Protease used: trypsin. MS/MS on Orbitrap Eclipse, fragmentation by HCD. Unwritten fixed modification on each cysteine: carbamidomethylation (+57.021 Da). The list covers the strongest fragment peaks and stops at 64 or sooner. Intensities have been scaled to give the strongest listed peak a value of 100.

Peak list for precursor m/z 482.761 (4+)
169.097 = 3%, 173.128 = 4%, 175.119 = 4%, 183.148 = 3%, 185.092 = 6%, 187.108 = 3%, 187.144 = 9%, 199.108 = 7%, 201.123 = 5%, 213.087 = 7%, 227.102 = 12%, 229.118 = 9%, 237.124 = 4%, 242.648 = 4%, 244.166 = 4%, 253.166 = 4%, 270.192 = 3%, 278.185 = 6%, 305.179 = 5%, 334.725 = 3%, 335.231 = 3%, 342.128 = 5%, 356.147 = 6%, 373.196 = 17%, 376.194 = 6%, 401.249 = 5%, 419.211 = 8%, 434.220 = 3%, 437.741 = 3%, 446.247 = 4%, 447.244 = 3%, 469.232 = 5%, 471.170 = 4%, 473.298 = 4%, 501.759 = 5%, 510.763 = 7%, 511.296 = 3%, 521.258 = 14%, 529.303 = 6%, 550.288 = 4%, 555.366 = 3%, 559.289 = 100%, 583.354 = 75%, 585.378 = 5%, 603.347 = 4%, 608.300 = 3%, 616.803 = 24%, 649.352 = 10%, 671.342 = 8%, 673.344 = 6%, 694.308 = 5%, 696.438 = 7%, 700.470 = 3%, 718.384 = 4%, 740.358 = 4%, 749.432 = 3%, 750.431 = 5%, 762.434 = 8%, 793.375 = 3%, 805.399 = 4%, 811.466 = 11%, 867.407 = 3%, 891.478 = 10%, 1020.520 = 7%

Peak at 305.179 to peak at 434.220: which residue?
The difference is 129.041, which corresponds to glutamate (E), residue mass 129.043.

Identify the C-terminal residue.
Lysine, K.

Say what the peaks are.
185.092: int(DP-28), 199.108: int(PE-28), 201.123: y2-17, 213.087: int(DP), 227.102: int(PE), 229.118: int(LD), 242.648: b4^2, 253.166: b2-17, 270.192: b2, 305.179: y3, 342.128: int(DPE), 356.147: int(PEE), 373.196: y10^3, 434.220: y4, 446.247: y8^2, 469.232: int(PEEL), 471.170: int(DPEE), 501.759: y9-18^2, 510.763: y9^2, 521.258: y5, 550.288: y10-18^2, 559.289: y10^2, 583.354: b5, 616.803: y11^2, 649.352: y6, 673.344: y12^2, 696.438: b6, 762.434: y7, 811.466: b7, 891.478: y8, 1020.520: y9

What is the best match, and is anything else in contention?
LRVDVLDPEELKSESAK (99%)

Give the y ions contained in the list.
y3, y4, y5, y6, y7, y8, y9, y10, y11 and y12.

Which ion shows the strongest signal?
The ion y10^2 gives the peak at m/z 559.289; it corresponds to the last 10 residues (PEELKSESAK), charge 2+.

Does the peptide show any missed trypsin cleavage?
missed=2; after R2 and K12.